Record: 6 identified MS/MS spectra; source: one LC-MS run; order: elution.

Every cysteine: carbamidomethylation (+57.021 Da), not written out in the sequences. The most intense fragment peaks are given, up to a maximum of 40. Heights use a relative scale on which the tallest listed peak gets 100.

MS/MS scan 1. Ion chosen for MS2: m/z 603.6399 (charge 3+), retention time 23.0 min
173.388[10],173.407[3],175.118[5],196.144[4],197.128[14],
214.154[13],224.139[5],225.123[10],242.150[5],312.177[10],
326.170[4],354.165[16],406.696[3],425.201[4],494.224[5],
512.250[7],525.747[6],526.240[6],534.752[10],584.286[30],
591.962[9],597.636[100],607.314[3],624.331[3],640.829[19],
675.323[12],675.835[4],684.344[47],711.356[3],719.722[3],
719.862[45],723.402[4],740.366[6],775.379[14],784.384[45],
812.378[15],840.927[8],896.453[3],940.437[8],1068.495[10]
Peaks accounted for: y1 at 175.118, y2 at 312.177, y5 at 675.323, y6 at 812.378, y6^2+ at 406.696, y7 at 940.437, y8 at 1068.495, y8^2+ at 534.752, y9^2+ at 584.286, y10^2+ at 640.829, y11^2+ at 684.344, y12^2+ at 719.862, y13^2+ at 784.384, y14^2+ at 840.927, b2 at 242.150, y8-18^2+ at 525.747, y8-17^2+ at 526.240, y13-18^2+ at 775.379, b2-18 at 224.139, b2-17 at 225.123, b3-17 at 354.165, b4-17 at 425.201, b6-18 at 624.331, b7-18 at 723.402, b13-18^2+ at 740.366, a2 at 214.154, precursor-18^3+ at 597.636
Possible sequences: {"QLEASLVQQHYAEHR": 0.99}
Theoretical neutral mass: 1807.8965 Da | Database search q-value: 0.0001 | Residues the ladder does not order: Y11-E13

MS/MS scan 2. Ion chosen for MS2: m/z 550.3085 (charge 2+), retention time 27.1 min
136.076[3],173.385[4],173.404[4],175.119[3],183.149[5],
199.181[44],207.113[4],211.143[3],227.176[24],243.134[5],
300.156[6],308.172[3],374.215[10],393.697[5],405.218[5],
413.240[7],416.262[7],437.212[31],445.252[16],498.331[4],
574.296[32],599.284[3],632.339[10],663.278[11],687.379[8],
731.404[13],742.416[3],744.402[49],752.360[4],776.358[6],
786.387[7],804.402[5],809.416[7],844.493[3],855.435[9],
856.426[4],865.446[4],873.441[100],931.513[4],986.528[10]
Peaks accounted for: y1 at 175.119, y4 at 374.215, y5 at 445.252, y6 at 574.296, y7 at 687.379, y8 at 744.402, y9 at 873.441, y10 at 986.528, b2 at 227.176, b4 at 413.240, y9-18 at 855.435, a2 at 199.181, int LE at 243.134, int LEG at 300.156
Possible sequences: {"LLEGIEAGAAR": 0.99}
Theoretical neutral mass: 1098.6033 Da | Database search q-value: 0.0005 | Residues the ladder does not order: G8-A10

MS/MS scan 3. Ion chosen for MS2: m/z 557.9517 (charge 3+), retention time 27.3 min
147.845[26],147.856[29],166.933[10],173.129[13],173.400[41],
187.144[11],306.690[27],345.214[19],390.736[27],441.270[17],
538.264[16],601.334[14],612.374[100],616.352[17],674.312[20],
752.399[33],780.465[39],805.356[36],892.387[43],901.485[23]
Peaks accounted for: y3 at 345.214, y6 at 612.374, y6^2+ at 306.690, y8 at 780.465, y8^2+ at 390.736, b5 at 674.312, b6 at 805.356, b7 at 892.387, y4-17 at 441.270
Possible sequences: {"KWTEEMSPAPGLPTK": 0.90}
Theoretical neutral mass: 1670.8338 Da | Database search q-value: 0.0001 | Residues the ladder does not order: K1-E5, P8-A9, P10-L12, P13-K15

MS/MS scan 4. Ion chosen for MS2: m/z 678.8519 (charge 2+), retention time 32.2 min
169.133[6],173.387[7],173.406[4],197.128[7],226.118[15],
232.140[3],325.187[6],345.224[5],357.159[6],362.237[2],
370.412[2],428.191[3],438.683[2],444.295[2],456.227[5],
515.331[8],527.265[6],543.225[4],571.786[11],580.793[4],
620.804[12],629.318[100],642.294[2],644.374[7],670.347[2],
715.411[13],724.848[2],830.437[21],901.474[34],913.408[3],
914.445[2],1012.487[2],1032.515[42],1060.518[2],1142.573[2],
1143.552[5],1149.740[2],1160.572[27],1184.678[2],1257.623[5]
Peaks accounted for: y2 at 232.140, y3 at 345.224, y4 at 444.295, y5 at 515.331, y6 at 644.374, y7 at 715.411, y8 at 830.437, y9 at 901.474, y10 at 1032.515, y11 at 1160.572, y11^2+ at 580.793, y12 at 1257.623, y12^2+ at 629.318, b2 at 197.128, b3 at 325.187, b4 at 456.227, b5 at 527.265, b6 at 642.294, b9 at 913.408, b10 at 1012.487, y11-18 at 1142.573, y11-17 at 1143.552, y11-18^2+ at 571.786, y12-17^2+ at 620.804, a2 at 169.133, int PQ at 226.118, int PQM at 357.159, int PQMAD at 543.225
Possible sequences: {"VPQMADAEAVLGR": 0.99}
Theoretical neutral mass: 1355.6867 Da | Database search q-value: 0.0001 | Residues the ladder does not order: G12-R13

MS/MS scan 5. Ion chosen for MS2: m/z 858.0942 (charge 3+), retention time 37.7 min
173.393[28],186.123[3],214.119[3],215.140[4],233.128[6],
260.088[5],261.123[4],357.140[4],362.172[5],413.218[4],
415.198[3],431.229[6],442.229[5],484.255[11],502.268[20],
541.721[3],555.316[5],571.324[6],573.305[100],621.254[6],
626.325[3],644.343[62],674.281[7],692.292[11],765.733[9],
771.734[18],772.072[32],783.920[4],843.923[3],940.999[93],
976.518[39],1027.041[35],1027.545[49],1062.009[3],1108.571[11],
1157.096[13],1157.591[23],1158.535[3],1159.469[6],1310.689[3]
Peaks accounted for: y5 at 571.324, y17^2+ at 940.999, y18^2+ at 976.518, y19^2+ at 1027.041, y20^2+ at 1108.571, y21^2+ at 1157.096, y21^3+ at 771.734, b3 at 260.088, b4 at 357.140, b6 at 621.254, b7 at 692.292, b7-18 at 674.281, int PYT at 362.172, y21^3+ M+1 at 772.072, y19^2+ M+1 at 1027.545, y21^2+ M+1 at 1157.591
Possible sequences: {"SGDPYTAPAFARPLAEEIDEPLGR": 0.90}
Theoretical neutral mass: 2571.2605 Da | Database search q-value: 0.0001 | Residues the ladder does not order: S1-D3, P8-D19, E20-R24

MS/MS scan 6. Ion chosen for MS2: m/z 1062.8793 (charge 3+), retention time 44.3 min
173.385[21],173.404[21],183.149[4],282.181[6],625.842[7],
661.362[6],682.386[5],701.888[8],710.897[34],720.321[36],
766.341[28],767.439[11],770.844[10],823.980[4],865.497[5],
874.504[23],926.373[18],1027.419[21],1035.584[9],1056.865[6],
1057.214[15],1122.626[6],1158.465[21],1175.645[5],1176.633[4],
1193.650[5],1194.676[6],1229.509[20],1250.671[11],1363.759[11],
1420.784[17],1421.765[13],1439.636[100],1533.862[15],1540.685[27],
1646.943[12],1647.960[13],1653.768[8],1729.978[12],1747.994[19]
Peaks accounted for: y7 at 766.341, y8 at 926.373, y9 at 1027.419, y10 at 1158.465, y11 at 1229.509, y13 at 1439.636, y13^2+ at 720.321, y14 at 1540.685, y14^2+ at 770.844, y15 at 1653.768, b10 at 1035.584, b11 at 1122.626, b12 at 1193.650, b13 at 1250.671, b13^2+ at 625.842, b14 at 1363.759, b14^2+ at 682.386, b15 at 1420.784, b15^2+ at 710.897, b16 at 1533.862, b16^2+ at 767.439, b17 at 1646.943, b17^2+ at 823.980, b18 at 1747.994, b18^2+ at 874.504, b3-18 at 282.181, b12-18 at 1175.645, b15-18^2+ at 701.888, b18-18 at 1729.978, b18-18^2+ at 865.497, precursor-18^3+ at 1056.865, precursor-17^3+ at 1057.214, b17 M+1 at 1647.960
Possible sequences: {"VLSSLLVHDASAGLGLLTPIAMTCPSTSSCK": 0.90}
Theoretical neutral mass: 3185.6134 Da | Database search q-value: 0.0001 | Residues the ladder does not order: V1-A10, P19-I20, P25-K31

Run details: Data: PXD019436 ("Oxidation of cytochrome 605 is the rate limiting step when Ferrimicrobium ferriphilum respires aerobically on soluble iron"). Taxon: Ferrimicrobium acidiphilum DSM 19497. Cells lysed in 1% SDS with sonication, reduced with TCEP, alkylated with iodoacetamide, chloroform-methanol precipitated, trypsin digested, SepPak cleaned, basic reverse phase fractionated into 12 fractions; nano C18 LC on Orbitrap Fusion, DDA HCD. Sample details: run type: fraction series; strain: DSM 19497; material: cells; fraction: basic reverse phase fraction 08. Protease: trypsin. Fragmentation by HCD; spectra measured on Orbitrap Fusion.